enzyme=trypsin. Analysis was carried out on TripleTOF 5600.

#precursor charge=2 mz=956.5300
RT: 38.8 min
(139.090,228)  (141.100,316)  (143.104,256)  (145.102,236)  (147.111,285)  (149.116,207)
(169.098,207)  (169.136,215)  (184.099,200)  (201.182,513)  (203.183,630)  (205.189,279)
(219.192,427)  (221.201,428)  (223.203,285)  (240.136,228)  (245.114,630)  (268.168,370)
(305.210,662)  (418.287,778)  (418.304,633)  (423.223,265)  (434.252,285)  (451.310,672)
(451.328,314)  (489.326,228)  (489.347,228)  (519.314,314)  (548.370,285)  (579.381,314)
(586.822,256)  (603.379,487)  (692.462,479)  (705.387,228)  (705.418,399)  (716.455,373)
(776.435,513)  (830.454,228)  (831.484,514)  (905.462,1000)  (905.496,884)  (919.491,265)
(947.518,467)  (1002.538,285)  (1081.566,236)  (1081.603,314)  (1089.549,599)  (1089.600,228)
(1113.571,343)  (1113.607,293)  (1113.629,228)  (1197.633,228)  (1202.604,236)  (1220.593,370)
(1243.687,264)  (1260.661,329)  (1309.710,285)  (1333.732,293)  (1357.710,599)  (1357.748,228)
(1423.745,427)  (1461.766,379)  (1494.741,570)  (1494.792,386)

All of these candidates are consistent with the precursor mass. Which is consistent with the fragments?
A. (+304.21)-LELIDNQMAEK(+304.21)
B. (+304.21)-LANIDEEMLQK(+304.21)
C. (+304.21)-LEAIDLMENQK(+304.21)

Candidate B.

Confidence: 0.99
Peak identities: y_1 (451.310); y_2 (579.381); y_3 (692.462); y_6 (1081.603); y_8 (1309.710); y_9 (1423.745); y_10 (1494.792); b_1 (418.304); b_2 (489.326); b_3 (603.379); b_4 (716.455); b_5 (831.484); b_8 (1220.593); b_10 (1461.766); b_8-H2O (1202.604); p-H2O++ (947.518)